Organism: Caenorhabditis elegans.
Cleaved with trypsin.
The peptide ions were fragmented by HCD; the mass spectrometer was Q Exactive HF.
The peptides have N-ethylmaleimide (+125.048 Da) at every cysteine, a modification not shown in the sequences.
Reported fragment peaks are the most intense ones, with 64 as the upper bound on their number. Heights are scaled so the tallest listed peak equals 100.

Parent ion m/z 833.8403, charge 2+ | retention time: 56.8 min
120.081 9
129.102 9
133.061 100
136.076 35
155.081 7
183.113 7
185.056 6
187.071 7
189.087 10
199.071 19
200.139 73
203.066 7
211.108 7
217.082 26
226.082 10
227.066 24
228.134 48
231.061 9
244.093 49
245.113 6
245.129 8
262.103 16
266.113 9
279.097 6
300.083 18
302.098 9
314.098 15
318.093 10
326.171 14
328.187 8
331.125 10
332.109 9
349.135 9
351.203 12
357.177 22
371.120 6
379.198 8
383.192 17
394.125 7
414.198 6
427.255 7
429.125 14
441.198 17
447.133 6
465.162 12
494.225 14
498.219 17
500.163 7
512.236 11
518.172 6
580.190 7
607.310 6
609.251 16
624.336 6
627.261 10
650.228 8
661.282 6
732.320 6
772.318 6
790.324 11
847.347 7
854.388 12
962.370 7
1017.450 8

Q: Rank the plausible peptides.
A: NIEGPLDDYADDSEN
Probability correct: 0.99
Alternative assignments: -

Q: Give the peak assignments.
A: 133.061 [y1], 136.076 [imm. Y], 155.081 [internal-GP], 185.056 [internal-DS-H2O], 187.071 [internal-EG], 189.087 [internal-SE-CO], 199.071 [internal-SE-H2O], 200.139 [a2], 203.066 [internal-DS], 211.108 [b2-NH3], 217.082 [internal-SE], 228.134 [b2], 231.061 [internal-DD], 244.093 [y2-H2O], 262.103 [y2], 279.097 [internal-DY], 300.083 [internal-DDS-H2O], 302.098 [internal-ADD], 318.093 [internal-DDS], 326.171 [internal-PLD], 331.125 [y3-H2O], 332.109 [y3-NH3], 349.135 [y3], 357.177 [b3], 383.192 [internal-GPLD], 394.125 [internal-DDY], 414.198 [b4], 441.198 [internal-PLDD], 447.133 [y4-NH3], 465.162 [internal-DDYA], 494.225 [b5-NH3], 607.310 [b6-NH3], 624.336 [b6], 650.228 [y6], 854.388 [b8], 1017.450 [b9]

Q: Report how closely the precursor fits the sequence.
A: theoretical_mz=833.8394; error=+1.1 ppm.

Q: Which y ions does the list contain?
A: y1, y2, y3 and y6.

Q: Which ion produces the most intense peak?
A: m/z 133.061 is assigned as y1, that is, the last residue (N), charge 1+.